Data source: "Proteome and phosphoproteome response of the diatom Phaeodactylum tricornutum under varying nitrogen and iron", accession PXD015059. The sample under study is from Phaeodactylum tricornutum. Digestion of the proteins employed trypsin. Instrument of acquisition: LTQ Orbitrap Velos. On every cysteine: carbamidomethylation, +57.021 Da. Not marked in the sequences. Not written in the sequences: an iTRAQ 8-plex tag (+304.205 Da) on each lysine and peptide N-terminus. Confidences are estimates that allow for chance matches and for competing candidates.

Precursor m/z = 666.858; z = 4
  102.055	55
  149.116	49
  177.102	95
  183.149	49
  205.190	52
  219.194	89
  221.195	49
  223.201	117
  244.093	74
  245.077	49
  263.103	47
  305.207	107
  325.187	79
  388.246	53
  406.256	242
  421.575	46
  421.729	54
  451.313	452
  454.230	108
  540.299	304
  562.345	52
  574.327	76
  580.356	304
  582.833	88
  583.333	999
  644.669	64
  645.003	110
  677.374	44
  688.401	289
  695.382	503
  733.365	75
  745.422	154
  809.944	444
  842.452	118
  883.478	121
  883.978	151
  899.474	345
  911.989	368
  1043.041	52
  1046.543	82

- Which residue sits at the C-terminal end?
  K, lysine.

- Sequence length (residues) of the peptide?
  15 residues.

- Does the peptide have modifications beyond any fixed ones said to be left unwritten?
  No, none.

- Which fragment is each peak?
  102.055 = imm E | 244.093 = int. NE | 245.077 = int. DE | 263.103 = int. FD | 325.187 = int. PIN | 406.256 = b1 | 421.729 = y4^2 | 451.313 = y1 | 454.230 = int. PINE | 562.345 = y2-H2O | 574.327 = b5-H2O^2 | 580.356 = y2 | 583.333 = b5^2 | 677.374 = y3-H2O | 688.401 = b7^2 | 695.382 = y3 | 733.365 = b4 | 745.422 = b8^2 | 809.944 = b9^2 | 842.452 = y4 | 883.478 = b10^2 | 883.978 = b10^2 isotope | 899.474 = y5 | 911.989 = b11^2 | 1043.041 = b13^2 | 1046.543 = y6

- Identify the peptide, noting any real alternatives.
  TPDDKPINEFGFDEK (99%)

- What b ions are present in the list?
  b1, b4, b5, b7, b8, b9, b10, b11 and b13.